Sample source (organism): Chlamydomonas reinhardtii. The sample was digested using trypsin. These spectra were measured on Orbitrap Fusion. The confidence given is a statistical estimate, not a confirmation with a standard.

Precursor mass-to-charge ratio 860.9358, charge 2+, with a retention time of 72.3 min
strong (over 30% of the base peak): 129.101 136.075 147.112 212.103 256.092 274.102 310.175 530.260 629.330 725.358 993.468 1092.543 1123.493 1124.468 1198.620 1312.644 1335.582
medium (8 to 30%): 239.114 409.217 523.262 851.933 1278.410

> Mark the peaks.
y1-H2O = 129.101 | immonium Y = 136.075 | y1 = 147.112 | internal TH = 239.114 | y2 = 310.175 | b4 = 409.217 | b5 = 523.262 | y4 = 530.260 | y5 = 629.330 | y13²⁺ = 725.358 | precursor-H2O²⁺ = 851.933 | b10 = 993.468 | b11 = 1092.543 | y11 = 1198.620 | y12 = 1312.644

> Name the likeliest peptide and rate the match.
VATHNANVDAVVGYYK (99%)

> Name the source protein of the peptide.
adenylate kinase (CHLRE_12g494850v5, A8JDN2), residues 198 to 213.